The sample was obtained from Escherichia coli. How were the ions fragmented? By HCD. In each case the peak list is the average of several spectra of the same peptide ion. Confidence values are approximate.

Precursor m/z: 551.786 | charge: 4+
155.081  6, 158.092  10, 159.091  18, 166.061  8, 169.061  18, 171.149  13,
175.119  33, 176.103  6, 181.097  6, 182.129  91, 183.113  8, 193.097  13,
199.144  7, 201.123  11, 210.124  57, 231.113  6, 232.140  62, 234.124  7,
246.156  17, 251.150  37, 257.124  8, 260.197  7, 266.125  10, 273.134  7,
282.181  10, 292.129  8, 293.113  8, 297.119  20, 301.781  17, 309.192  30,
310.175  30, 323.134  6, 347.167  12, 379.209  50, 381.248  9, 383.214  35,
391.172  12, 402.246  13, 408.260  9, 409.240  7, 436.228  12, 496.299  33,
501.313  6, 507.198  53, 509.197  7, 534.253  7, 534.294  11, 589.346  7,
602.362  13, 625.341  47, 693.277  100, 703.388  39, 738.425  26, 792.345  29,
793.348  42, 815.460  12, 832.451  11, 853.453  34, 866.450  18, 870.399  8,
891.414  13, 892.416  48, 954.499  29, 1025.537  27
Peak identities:
175.119	y1+
246.156	y2+
383.214	y3+
496.299	y4+
625.341	y5+
738.425	y6+
853.453	y7+
954.499	y8+
1025.537	y9+
251.150	b2+
379.209	b3+
589.346	b5+
703.388	b7+
866.450	b8+
158.092	y1-NH3+
257.124	int(GQA)
Match: IHQPLGGYQGQATDIEIHAR (near certain, 99%)
Modified residues: none; Chemical formula: C96H150N30O30; Source protein: ATP-dependent Clp protease proteolytic subunit (clpP, P0A6G7); Residues the ladder does not order: I1-H2, P4-L5, Q9-Q11